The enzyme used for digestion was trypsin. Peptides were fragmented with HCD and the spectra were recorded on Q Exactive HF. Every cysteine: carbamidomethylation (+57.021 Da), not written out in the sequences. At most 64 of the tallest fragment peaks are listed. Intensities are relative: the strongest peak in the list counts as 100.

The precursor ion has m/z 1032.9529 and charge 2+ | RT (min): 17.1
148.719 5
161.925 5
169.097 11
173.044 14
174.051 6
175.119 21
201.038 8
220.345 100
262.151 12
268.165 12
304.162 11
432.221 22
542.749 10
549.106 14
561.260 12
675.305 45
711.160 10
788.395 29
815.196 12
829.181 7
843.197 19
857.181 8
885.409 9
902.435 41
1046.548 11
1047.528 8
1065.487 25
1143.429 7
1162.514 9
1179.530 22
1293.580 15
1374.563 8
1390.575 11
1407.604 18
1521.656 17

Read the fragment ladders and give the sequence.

The 2+ precursor at m/z 1032.9529 corresponds to a neutral mass of 2063.891 Da.

The y-ion series, read from the C-terminus, with a start of 19.018 (water plus a proton):
y1 175.119: +156.101 = R
y2 304.162: +129.043 = E
y3 432.221: +128.059 = Q
y4 561.260: +129.039 = E
y5 675.305: +114.045 = N
y6 788.395: +113.090 = L/I
y7 902.435: +114.040 = N
y8 1065.487: +163.052 = Y
y9 1179.530: +114.043 = N
y10 1293.580: +114.050 = N
y11 1407.604: +114.024 = N
y12 1521.656: +114.052 = N
The whole peptide (MH+) lies 543.24 above the last y ion, matching a gap that this step does not resolve

That gives {543.24}NNNNYNLNEQER; these steps do not settle the rest. I and L are not distinguished.

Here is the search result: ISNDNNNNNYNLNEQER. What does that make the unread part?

543.24 = ISNDN (calculated 543.229)
Peptide mass: 2063.889 Da (calculated).

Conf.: 99%
Interpreted peaks: {"175.119": "y1", "304.162": "y2", "432.221": "y3", "561.260": "y4", "675.305": "y5", "788.395": "y6", "885.409": "y7-NH3", "902.435": "y7", "1065.487": "y8", "1162.514": "y9-NH3", "1179.530": "y9", "1293.580": "y10", "1390.575": "b12", "1407.604": "y11", "1521.656": "y12"}